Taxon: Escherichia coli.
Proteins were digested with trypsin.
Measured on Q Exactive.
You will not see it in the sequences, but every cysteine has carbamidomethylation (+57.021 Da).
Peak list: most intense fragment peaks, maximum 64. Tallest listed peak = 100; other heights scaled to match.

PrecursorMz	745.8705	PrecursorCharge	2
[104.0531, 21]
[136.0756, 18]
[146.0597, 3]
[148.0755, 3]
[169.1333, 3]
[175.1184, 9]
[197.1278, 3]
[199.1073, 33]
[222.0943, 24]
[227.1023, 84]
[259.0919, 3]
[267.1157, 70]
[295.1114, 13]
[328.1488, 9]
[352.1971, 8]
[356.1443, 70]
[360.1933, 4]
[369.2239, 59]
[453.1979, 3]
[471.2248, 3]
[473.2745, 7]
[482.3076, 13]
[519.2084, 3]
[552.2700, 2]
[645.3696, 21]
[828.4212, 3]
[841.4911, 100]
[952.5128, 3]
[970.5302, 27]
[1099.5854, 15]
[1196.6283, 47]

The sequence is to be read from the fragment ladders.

Charge 2+ and m/z 745.8705 put the neutral mass of the precursor at 1489.726 Da.

y series, C-terminal residue first, counted from water plus a proton (19.018):
y1 175.1184: +156.1006 = R
y3 369.2239: +194.1055 = maybe P + P
y4 482.3076: +113.0837 = L/I
y5 645.3696: +163.0620 = Y
y7 841.4911: +196.1215 = tentatively P + V, order unknown
y8 970.5302: +129.0391 = E
y9 1099.5854: +129.0552 = E
y10 1196.6283: +97.0429 = P
The whole peptide (MH+) lies 294.11 above the last y ion, matching tentatively F + M(+15.99), or M + Y, order unknown

Reading, N- to C-terminus: {294.11}PEE{196.1215}YL{194.1055}R (unresolved stretches are given as masses). Any L could be I.

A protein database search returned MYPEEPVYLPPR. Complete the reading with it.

294.11: MY, 294.104 by calculation
196.1215: PV, 196.121 by calculation
194.1055: PP, 194.106 by calculation
Whole peptide: calculated 1489.728 Da, measured 1489.726.

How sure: 0.99
Peaks accounted for:
104.0531	immonium M
136.0756	immonium Y
169.1333	int PV-CO
175.1184	y1
197.1278	int PV
199.1073	int PE-CO
227.1023	int PE
259.0919	int EE
267.1157	a2
295.1114	b2
352.1971	y3-NH3
356.1443	int PEE
360.1933	int PVY
369.2239	y3
453.1979	int PEEP
473.2745	int PVYL
482.3076	y4
519.2084	int YPEE
645.3696	y5
841.4911	y7
970.5302	y8
1099.5854	y9
1196.6283	y10